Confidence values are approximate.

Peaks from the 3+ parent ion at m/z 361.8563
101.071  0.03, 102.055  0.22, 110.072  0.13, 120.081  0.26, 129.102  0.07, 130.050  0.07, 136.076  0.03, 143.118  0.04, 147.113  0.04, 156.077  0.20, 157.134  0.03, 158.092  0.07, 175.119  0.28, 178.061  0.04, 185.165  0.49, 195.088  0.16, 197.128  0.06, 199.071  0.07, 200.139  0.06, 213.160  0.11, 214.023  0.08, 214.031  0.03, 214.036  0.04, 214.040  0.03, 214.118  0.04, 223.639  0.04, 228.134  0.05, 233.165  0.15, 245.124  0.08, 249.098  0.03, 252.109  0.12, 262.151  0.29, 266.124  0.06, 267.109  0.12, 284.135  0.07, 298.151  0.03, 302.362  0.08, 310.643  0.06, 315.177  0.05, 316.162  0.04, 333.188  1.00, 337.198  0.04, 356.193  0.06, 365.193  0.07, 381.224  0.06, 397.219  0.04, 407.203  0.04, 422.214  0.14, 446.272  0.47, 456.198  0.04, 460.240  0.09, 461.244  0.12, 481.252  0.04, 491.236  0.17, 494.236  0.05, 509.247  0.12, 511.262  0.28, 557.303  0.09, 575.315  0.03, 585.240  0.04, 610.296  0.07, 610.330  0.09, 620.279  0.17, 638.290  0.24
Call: GHGLGSELASR [99%]
PTMs: none
Elemental formula: C44H74N16O16
Calculated mass: 1082.5469 Da
Precursor error: +0.2 ppm
Cleavages seen: 9 of 10
Order not shown by the fragments: G1-H2
Peak identities: 102.055 immonium E | 110.072 immonium H | 158.092 y1-NH3 | 175.119 y1 | 195.088 b2 | 223.639 y4++ | 228.134 internal GLG | 245.124 y2-NH3 | 252.109 b3 | 262.151 y2 | 310.643 b7-H2O++ | 315.177 y3-H2O | 316.162 y3-NH3 | 333.188 y3 | 337.198 a4 | 365.193 b4 | 422.214 b5 | 446.272 y4 | 481.252 a6 | 491.236 b6-H2O | 509.247 b6 | 557.303 y5-H2O | 575.315 y5 | 610.296 a7 | 620.279 b7-H2O | 638.290 b7

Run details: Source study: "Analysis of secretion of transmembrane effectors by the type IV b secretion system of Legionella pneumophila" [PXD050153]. Origin (species): Legionella pneumophila. The enzyme used for digestion was trypsin. The instrument was Q Exactive, and the fragmentation method was HCD.